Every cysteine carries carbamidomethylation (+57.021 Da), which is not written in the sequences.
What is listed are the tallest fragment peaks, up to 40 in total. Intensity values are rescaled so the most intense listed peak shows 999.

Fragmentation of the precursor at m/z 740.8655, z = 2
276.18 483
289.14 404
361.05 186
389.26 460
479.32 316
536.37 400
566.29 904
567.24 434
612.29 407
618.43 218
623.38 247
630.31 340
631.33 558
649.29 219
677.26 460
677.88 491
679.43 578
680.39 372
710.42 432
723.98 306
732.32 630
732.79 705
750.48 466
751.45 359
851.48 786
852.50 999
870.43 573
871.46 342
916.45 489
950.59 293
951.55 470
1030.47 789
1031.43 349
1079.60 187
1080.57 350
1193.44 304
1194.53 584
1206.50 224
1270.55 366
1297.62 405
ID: ALGCEVTALSSSASK
Estimated confidence: 99%
Competing matches: nothing close
Mass error: -5.0 ppm
Matched intensity: 31%
Bond coverage: 8 of 14
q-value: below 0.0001
From protein: Enoyl reductase (ER) domain-containing protein (AB1Y20_001102, A0AB34KB08)
Protein positions: 229-243
Stretches of unproven order: A1-L2, G3-C4, S11-K15
Peak labels: y5 (479.32), y6 (566.29), y7 (679.43), y8 (750.48), y9 (851.48), y10 (950.59), y11 (1079.60), y13 2+ (649.29), b6 (630.31), b6-H2O (612.29), prec-H2O 2+ (732.32), y6 isotope (567.24)

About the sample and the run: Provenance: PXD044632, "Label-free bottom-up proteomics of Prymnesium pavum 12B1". Biological source: Prymnesium parvum. Sample details: strain: 12B1; material: lyophilized cell pellet; extract: tryptic peptides (urea/SDS lysate). Digestion protease: trypsin. The peptide ions were fragmented by CID; the mass spectrometer was Orbitrap Fusion. Fragments were measured at unit resolution, so match them within 0.5 m/z.